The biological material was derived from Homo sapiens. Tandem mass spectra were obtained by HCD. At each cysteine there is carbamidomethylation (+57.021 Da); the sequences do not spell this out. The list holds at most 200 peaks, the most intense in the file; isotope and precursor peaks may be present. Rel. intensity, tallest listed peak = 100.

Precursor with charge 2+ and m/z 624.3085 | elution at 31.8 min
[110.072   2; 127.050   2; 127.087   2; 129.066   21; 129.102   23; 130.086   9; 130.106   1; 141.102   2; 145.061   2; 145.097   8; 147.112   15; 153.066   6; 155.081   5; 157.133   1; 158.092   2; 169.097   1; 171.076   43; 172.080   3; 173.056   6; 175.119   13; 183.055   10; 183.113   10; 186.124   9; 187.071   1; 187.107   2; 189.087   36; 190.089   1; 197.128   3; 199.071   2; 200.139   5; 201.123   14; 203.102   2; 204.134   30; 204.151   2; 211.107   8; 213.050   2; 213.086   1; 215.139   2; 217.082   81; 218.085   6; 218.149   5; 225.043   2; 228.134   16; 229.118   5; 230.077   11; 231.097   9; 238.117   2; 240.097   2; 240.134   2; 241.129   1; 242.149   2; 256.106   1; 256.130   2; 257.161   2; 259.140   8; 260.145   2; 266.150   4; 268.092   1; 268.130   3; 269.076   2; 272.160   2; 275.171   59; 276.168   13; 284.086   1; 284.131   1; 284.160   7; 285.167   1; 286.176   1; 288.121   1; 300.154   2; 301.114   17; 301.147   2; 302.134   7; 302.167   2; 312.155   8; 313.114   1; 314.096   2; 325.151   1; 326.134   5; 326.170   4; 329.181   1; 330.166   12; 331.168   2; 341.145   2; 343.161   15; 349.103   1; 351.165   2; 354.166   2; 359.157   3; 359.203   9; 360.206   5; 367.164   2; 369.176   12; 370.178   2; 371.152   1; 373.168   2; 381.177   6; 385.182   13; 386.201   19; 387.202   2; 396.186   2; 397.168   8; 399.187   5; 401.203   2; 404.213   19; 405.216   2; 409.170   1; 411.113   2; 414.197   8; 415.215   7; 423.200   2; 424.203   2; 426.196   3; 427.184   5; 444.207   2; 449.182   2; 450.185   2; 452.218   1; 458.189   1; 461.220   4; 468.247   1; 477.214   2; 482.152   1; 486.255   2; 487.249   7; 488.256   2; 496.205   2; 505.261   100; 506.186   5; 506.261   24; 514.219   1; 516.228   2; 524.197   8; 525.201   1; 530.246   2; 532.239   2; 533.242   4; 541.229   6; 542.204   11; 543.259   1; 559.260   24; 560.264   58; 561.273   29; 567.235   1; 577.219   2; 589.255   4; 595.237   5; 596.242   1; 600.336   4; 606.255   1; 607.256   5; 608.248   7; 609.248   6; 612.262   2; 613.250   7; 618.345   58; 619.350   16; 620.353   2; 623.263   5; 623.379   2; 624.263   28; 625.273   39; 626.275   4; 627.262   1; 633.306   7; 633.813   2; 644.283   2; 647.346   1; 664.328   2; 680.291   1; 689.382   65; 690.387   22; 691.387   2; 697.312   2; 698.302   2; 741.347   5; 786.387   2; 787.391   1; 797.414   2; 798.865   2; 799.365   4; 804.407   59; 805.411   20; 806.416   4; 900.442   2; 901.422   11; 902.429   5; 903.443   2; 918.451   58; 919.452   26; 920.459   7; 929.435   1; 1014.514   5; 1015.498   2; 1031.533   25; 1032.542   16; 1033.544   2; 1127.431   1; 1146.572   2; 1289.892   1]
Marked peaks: y1+ 147.11, y2+ 204.13, y3+ 275.17, y4+ 404.21, y5+ 505.26, y6+ 618.35, y7+ 689.38, y8+ 804.41, y9+ 918.45, y10+ 1031.53, y11+ 1146.57, b2+ 217.08, b3+ 330.17, b4+ 444.21, y1-H2O+ 129.10, y1-NH3+ 130.09, y2-H2O+ 186.12, y2-NH3+ 187.11, y3-H2O+ 257.16, y4-H2O+ 386.20, y5-H2O+ 487.25, y6-H2O+ 600.34, y9-H2O+ 900.44, y9-NH3+ 901.42, y10-NH3+ 1014.51, b2-H2O+ 199.07, b3-H2O+ 312.16, b4-H2O+ 426.20, b4-NH3+ 427.18, b5-H2O+ 541.23, b5-NH3+ 542.20, b6-H2O+ 612.26, b6-NH3+ 613.25, a2+ 189.09, a3+ 302.17, int AG 129.07, int DA 187.07, int IT-H2O 197.13, int LN-CO 200.14, int DL-CO 201.12, int TE-CO 203.10, int TE-H2O 213.09, int IT 215.14, int LN 228.13, int DL 229.12, int ND 230.08, int TE 231.10, int AIT 286.18, int DAI 300.15, int NDA 301.11, int TEA 302.13, int DLN 343.16, int TEAG 359.16, int DAIT 401.20, int LNDA 414.20, int AITE 415.22, int DLND 458.19, y1-H2O+ isotope 130.11, a2+ isotope 190.09, b2+ isotope 218.09, b3+ isotope 331.17, y4-H2O+ isotope 387.20, y4+ isotope 405.22, y5-H2O+ isotope 488.26, y5+ isotope 506.26, y6+ isotope 619.35, y6+ 2nd isotope 620.35, y7+ isotope 690.39, y7+ 2nd isotope 691.39, y8+ isotope 805.41, y8+ 2nd isotope 806.42, y9-NH3+ isotope 902.43, y9+ isotope 919.45, y9+ 2nd isotope 920.46, y10+ isotope 1032.54, y10+ 2nd isotope 1033.54
Top hit: TDLNDAITEAGK
How sure: 0.99
PTMs: none
Formula: C51H86N14O22
Precursor error: -1.3 ppm
Bonds covered: 11 of 11
Source protein: Sorting nexin-9 (SNX9, Q9Y5X1)
Residues: 458-469